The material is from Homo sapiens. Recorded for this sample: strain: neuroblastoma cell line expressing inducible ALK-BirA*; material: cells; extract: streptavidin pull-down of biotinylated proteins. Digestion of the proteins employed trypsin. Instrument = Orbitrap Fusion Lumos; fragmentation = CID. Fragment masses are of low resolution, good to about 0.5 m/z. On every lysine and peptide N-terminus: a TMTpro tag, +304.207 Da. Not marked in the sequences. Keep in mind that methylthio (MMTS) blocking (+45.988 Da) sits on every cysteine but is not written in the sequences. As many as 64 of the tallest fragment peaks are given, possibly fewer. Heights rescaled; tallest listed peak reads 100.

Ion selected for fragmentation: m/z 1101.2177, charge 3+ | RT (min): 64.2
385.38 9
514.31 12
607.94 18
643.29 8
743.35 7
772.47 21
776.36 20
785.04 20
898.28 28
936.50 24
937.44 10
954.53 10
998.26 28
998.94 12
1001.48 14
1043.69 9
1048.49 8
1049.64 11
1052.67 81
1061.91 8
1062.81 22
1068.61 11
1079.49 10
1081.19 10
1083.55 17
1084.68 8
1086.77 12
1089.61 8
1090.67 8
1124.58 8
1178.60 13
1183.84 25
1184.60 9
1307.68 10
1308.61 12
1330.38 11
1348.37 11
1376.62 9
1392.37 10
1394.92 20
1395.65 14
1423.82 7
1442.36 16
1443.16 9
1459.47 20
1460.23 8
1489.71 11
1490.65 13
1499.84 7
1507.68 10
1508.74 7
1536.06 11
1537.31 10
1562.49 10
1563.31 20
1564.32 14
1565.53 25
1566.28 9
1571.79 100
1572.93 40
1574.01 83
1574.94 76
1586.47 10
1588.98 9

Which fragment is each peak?
y3 +LPR: 385.38
y4 +E: 514.31
y5 +E: 643.29
y6 +E: 772.47
y10++: 607.94
y13++ +QPE: 785.04
y15++ +PE: 898.28
y16++ +L: 954.53
y17++ +S: 998.26
y18++ +E: 1062.81
y20++ +LE: 1183.84
y23++ +SLE: 1348.37
y25++ +TS: 1442.36
b6: 936.50
b7 +L: 1049.64
b8 +E: 1178.60
b9 +E: 1307.68
b11 +SL: 1507.68
b21++: 1330.38
b23++ +EE: 1459.47
y12-NH3: 1423.82
b10-H2O: 1376.62
b11-H2O: 1489.71
b22++ or b10: 1394.92
b6 iso1: 937.44
b11 iso1: 1508.74

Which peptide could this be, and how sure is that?
1. NTSSLELEESLPEQPETGRQEEELPR	confident

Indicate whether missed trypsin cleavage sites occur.
The missed-cleavage count is 1, with no cut after R19.

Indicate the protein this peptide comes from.
Rab11 family-interacting protein 1 (RAB11FIP1, Q6WKZ4), residues 683 to 708.

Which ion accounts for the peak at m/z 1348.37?
It is y23++ at m/z 1348.37: the last 23 residues (SLELEESLPEQPETGRQEEELPR), charge 2+.

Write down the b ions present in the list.
b6, b7, b8, b9, b11, b21 and b23.